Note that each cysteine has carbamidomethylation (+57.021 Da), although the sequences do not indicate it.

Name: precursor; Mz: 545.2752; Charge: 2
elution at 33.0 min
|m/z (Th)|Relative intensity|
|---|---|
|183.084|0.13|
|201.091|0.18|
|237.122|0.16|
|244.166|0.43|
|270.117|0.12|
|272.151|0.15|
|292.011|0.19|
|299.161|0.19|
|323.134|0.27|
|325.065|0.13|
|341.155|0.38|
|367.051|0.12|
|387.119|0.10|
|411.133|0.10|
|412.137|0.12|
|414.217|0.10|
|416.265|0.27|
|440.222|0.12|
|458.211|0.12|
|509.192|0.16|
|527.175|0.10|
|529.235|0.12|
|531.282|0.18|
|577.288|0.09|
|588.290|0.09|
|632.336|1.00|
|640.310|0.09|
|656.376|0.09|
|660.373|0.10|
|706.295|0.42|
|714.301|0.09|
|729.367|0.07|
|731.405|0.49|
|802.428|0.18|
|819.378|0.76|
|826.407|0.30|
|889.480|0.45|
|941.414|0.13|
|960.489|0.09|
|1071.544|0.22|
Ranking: {"EASAVTDLQR": "99%"}
Modified residues: none
Monoisotopic mass: 1088.5462 Da
Observed mass: 1088.536 Da
Order not shown by the fragments: E1-A2, L8-R10
Annotated peaks: {"416.265": "y(3)+", "531.282": "y(4)+", "632.336": "y(5)+", "731.405": "y(6)+", "802.428": "y(7)+", "889.480": "y(8)+", "440.222": "b(5)-H2O+"}

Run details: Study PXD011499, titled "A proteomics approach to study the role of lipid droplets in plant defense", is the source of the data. Species sampled: Arabidopsis thaliana. Conditions of this sample: material: leaf lipid droplets. The protein sample was treated with trypsin for digestion. Instrument of acquisition: TripleTOF 5600.